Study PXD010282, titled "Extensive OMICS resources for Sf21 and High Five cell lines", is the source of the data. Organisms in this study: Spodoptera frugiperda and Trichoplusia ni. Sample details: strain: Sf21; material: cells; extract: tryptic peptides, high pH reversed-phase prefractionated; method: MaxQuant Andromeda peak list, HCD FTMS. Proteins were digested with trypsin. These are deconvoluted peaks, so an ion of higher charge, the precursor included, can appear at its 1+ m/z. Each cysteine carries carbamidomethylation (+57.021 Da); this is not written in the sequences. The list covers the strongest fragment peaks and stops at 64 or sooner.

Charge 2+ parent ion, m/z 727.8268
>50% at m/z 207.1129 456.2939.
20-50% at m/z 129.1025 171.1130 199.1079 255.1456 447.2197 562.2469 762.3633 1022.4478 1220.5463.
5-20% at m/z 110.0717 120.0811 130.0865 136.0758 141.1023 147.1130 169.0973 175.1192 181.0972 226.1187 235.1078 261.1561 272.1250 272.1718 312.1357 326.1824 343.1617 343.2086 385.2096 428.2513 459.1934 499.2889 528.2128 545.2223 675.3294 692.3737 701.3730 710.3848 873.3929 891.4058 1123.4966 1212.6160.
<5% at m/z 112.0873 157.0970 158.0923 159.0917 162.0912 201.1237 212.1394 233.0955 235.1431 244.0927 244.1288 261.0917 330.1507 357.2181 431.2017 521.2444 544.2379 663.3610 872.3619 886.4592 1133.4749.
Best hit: SFPTMESIN(+0.98)GENK
How sure: 99%
Not ruled out: -
Elemental formula: C61H95N15O24S | Calculated mass: 1453.6395 Da | Share of listed intensity explained: 56% | Cleavages seen: 10 of 12 | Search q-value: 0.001 | Taxon: Spodoptera frugiperda | Neutral mass: 1453.639 Da
Peak annotations: 147.1130 y1 | 261.1561 y2 | 447.2197 y4 | 562.2469 y5 | 675.3294 y6 | 762.3633 y7 | 891.4058 y8 | 1022.4478 y9 | 1123.4966 y10 | 1220.5463 y11 | 235.1078 b2 | 129.1025 y1-H2O | 130.0865 y1-NH3 | 244.1288 y2-NH3 | 544.2379 y5-H2O | 545.2223 y5-NH3 | 873.3929 y8-H2O | 207.1129 a2 | 171.1130 int. PT-CO | 181.0972 int. PT-H2O | 199.1079 int. PT | 201.1237 int. SI | 233.0955 int. TM | 244.0927 int. EN | 261.0917 int. ME | 312.1357 int. PTM-H2O | 330.1507 int. PTM | 459.1934 int. PTME | 120.0811 imm. F